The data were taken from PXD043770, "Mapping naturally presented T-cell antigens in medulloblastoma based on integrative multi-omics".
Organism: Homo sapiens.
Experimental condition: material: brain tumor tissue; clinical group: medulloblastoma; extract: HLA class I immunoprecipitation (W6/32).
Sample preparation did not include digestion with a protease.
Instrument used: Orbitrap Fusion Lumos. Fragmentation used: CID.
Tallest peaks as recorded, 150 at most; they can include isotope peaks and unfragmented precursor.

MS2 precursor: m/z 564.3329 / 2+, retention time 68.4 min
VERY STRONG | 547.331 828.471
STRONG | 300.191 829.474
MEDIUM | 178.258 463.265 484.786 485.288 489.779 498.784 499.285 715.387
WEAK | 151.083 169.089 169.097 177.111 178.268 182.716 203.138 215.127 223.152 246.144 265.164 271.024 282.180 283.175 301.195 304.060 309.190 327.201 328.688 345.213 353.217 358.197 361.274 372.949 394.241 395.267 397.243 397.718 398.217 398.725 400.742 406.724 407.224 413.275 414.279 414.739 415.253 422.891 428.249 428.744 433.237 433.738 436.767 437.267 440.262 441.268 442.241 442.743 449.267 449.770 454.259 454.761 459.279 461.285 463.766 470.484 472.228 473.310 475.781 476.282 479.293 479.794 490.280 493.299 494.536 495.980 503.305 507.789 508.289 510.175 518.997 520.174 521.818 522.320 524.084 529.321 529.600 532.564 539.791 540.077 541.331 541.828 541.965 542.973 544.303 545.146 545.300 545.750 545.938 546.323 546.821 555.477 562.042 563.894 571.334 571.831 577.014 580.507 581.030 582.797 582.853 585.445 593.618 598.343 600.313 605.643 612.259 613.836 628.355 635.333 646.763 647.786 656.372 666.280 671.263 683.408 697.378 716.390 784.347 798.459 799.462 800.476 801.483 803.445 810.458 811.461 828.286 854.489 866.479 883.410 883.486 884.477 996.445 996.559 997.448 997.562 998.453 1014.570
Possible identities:
  LPRGFGSLPAL [near certain]
Modifications: none | Chemical formula: C53H86N14O13 | Explained intensity: 57% | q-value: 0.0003 | Protein's organism: Homo sapiens | Order taken from the database: P2-F5
Ions assigned:
169.097 internal PA
203.138 y2
282.180 y3-H2O
300.191 y3
301.195 y3 isotope
358.197 b7²⁺
395.267 y4-H2O
413.275 y4
414.279 y4 isotope
414.739 b8²⁺
454.259 b9-H2O²⁺
454.761 b9-H2O²⁺ isotope
463.265 b9²⁺
463.766 b9²⁺ isotope
489.779 b10-H2O²⁺
490.280 b10-H2O²⁺ isotope
498.784 b10²⁺
499.285 b10²⁺ isotope
507.789 y10²⁺
508.289 y10²⁺ isotope
571.334 b5
628.355 b6
697.378 b7-H2O
715.387 b7
716.390 b7 isotope
800.476 a8
801.483 a8 isotope
810.458 b8-H2O
811.461 b8-H2O isotope
828.471 b8
829.474 b8 isotope
996.559 b10
997.562 b10 isotope
1014.570 y10